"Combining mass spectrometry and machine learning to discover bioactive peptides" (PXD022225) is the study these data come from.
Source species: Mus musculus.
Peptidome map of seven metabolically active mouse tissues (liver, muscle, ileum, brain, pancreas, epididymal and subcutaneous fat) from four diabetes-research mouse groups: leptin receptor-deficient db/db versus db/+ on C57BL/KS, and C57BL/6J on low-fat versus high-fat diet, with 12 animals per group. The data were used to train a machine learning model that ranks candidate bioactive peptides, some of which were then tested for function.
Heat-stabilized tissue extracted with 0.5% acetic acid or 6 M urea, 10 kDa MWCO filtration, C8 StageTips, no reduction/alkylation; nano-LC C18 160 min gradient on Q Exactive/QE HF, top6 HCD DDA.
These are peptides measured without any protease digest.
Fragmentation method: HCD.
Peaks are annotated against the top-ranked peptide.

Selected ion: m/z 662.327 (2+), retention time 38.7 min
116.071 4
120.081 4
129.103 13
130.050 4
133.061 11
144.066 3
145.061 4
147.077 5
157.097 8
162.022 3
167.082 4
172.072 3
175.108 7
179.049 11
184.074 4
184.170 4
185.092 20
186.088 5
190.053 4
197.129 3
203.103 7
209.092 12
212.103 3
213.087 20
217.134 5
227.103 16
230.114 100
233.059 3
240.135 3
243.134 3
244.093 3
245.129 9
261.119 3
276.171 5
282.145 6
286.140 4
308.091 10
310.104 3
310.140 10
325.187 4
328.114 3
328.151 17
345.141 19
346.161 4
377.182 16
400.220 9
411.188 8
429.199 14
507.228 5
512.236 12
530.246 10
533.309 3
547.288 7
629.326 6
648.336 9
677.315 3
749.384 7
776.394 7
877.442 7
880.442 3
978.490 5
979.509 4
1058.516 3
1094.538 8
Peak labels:
133.061: y1 +N
230.114: y2 +P
345.141: y3 +D
629.326: y6 +KGV
776.394: y7 +F
877.442: y8 +T
978.490: y9 +T
144.066: b1 +[+42.0106]-T
346.161: b3 +TT
880.442: b8
979.509: b9 +V
1094.538: b10 +D
212.103: y2-H2O
213.087: y2-NH3
328.114: y3-NH3
227.103: b2-H2O
328.151: b3-H2O
429.199: b4-H2O
530.246: b5-H2O
677.315: b6-H2O
116.071: a1
129.103: int GV-CO
157.097: int GV
175.108: int TT-CO
185.092: int TT-H2O
203.103: int TT
276.171: int FK
400.220: int KGVD
120.081: imm(F)
Assignment: [+42.0106]-TTTTTFKGVDPN
Posterior probability: 99%
Other contenders: none found
Cleavages seen: 9 of 11 | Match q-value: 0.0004 | Residues the ladder does not order: K7-G8